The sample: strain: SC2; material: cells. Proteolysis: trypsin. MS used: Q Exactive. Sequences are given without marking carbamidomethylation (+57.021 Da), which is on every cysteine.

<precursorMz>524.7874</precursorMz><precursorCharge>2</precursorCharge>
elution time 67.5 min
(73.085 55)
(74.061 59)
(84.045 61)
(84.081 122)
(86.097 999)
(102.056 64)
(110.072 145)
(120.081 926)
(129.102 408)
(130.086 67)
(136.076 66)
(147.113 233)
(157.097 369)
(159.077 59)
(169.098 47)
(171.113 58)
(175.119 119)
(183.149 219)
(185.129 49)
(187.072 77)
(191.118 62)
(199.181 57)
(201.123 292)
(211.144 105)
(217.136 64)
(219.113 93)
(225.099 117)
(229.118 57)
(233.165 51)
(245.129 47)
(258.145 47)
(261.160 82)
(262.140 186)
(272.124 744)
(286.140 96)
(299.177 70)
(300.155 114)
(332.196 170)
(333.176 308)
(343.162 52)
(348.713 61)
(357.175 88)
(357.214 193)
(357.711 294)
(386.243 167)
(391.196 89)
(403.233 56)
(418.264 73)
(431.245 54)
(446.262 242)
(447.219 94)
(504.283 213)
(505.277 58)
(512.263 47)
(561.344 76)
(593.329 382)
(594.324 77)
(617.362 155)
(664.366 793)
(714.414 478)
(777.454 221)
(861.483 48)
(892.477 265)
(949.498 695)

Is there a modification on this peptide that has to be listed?
No, none to report.

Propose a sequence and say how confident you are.
VGDIAFLADK (confidence 99%)

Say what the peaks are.
y_1 at 147.113; y_2 at 262.140; y_3 at 333.176; y_4 at 446.262; y_5 at 593.329; y_6 at 664.366; y_7 at 777.454; y_8 at 892.477; y_9 at 949.498; b_2 at 157.097; b_3 at 272.124; y_1-NH3 at 130.086; a_2 at 129.102; internal AD-CO at 159.077; internal IA at 185.129; internal AD at 187.072; internal AF-CO at 191.118; internal DI-CO at 201.123; internal AF at 219.113; internal DI at 229.118; internal FL-CO at 233.165; internal FL at 261.160; internal GDI at 286.140; internal DIA at 300.155; internal IAF at 332.196; internal GDIA at 357.175; internal AFLA at 403.233; Imm-K-NH3 at 84.081; Imm-L/I at 86.097; Imm-F at 120.081

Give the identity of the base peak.
The peak at m/z 86.097 is the ion Imm-L/I, which here means the immonium ion of leucine or isoleucine.

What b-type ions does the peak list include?
b2 and b3.

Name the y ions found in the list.
y1, y2, y3, y4, y5, y6, y7, y8 and y9.

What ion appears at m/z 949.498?
m/z 949.498 is identified as y_9, representing the last 9 residues (GDIAFLADK), charge 1+.